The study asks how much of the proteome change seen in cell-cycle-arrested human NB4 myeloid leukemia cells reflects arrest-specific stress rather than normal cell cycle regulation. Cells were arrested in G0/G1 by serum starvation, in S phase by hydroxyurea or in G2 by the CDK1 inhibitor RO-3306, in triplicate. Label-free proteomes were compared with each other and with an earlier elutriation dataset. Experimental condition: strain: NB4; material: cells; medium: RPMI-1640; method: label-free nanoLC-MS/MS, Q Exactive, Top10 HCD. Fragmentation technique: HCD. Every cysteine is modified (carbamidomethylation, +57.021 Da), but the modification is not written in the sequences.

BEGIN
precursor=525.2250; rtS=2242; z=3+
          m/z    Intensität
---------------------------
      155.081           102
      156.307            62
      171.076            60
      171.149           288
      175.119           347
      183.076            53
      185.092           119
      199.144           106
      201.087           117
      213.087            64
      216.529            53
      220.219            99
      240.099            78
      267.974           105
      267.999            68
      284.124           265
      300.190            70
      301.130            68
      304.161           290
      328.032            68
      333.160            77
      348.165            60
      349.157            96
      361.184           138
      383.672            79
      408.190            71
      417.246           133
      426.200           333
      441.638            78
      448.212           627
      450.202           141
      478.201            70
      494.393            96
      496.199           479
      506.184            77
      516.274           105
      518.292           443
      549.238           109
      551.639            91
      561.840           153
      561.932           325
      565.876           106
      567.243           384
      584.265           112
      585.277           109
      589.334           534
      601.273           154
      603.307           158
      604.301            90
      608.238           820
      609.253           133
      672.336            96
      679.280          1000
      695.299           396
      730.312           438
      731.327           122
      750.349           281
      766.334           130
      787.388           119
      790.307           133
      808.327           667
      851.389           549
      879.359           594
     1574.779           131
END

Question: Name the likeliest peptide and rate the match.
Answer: PDGPEAQAEACSGER
Certainty: firm

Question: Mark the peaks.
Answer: 155.081 internal GP, 175.119 y1, 183.076 internal EA-H2O, 185.092 a2, 201.087 internal EA, 213.087 b2, 284.124 internal GPE, 304.161 y2, 349.157 b4-H2O, 361.184 y3, 426.200 internal PEAQ, 448.212 y4, 478.201 b5-H2O, 496.199 b5, 549.238 b6-H2O, 567.243 b6, 608.238 y5, 679.280 y6, 695.299 b7, 766.334 b8, 790.307 y7-H2O, 808.327 y7, 879.359 y8